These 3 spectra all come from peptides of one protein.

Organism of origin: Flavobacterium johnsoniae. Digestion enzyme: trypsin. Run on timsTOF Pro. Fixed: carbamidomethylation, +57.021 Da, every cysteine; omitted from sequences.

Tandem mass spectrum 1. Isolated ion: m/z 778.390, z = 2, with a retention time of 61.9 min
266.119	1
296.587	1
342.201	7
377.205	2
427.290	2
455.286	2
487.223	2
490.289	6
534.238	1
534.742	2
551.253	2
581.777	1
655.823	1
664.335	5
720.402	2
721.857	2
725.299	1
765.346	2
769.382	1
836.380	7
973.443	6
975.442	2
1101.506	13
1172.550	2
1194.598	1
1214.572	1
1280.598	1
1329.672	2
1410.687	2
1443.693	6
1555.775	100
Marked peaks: y3 377.21, y4 490.29, y6 765.35, y7 836.38, y8 973.44, y8++ 487.22, y9 1101.51, y9++ 551.25, y10 1214.57, y11++ 664.34, y12++ 721.86, b3 342.20, b4 455.29, b6 720.40, y11-NH3++ 655.82, b10-NH3++ 581.78, a4 427.29, parent-H2O++ 769.38, parent 1555.78
Potential peptides:
  IDLIQHACDITEK (99%)

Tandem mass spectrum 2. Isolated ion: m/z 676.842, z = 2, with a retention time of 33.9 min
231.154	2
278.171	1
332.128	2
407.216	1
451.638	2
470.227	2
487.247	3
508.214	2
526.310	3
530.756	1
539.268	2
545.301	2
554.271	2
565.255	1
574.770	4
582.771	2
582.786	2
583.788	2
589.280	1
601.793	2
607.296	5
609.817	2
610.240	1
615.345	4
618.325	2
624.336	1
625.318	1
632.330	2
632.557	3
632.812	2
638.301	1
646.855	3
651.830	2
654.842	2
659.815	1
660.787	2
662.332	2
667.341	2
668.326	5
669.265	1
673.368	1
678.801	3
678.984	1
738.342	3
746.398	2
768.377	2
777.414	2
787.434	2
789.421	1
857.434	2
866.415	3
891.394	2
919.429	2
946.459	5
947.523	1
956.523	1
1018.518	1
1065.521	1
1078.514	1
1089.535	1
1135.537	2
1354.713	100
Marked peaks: y5 487.25, y6 615.35, y7 746.40, y9 946.46, b3 407.22, b5 607.30, b6 738.34, b7 866.42, b9++ 539.27, b10++ 582.79, b11++ 632.33, y5-NH3 470.23, y8-H2O 857.43, b5-H2O 589.28, b9-NH3++ 530.76, parent-NH3++ 668.33
Potential peptides:
  KFMAEMKPNSVA (99%)

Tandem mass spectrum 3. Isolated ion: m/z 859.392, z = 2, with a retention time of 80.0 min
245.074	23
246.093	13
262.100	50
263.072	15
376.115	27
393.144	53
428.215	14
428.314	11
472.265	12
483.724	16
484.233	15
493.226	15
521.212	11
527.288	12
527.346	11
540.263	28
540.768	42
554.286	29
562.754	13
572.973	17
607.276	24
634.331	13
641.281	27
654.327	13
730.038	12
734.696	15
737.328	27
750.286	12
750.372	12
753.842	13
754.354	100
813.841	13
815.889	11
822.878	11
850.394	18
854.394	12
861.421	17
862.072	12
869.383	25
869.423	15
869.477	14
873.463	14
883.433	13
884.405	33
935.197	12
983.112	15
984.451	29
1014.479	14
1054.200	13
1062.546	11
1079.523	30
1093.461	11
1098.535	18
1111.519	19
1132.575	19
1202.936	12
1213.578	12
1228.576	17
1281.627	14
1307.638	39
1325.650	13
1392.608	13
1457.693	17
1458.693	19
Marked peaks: y2 262.10, y3 393.14, y5 607.28, y9 1093.46, y12 1392.61, b5 554.29, b8 869.38, b10 1111.52, b12 1325.65, y2-NH3 245.07, y3-NH3 376.12, b12-H2O 1307.64, parent-H2O++ 850.39, int PVEADE 641.28
Potential peptides:
  N[Deamidated]IPVEADEIETLMNE (95%)

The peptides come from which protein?
Xaa-Pro aminopeptidase (SAMN05444388_109128, A0A1M5S5B0).

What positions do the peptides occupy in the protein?
KFMAEMKPNSVA (17-28), IDLIQHACDITEK (184-196), NIPVEADEIETLMNE (416-430).

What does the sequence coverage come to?
Coverage: 40 of 430 residues, 9%.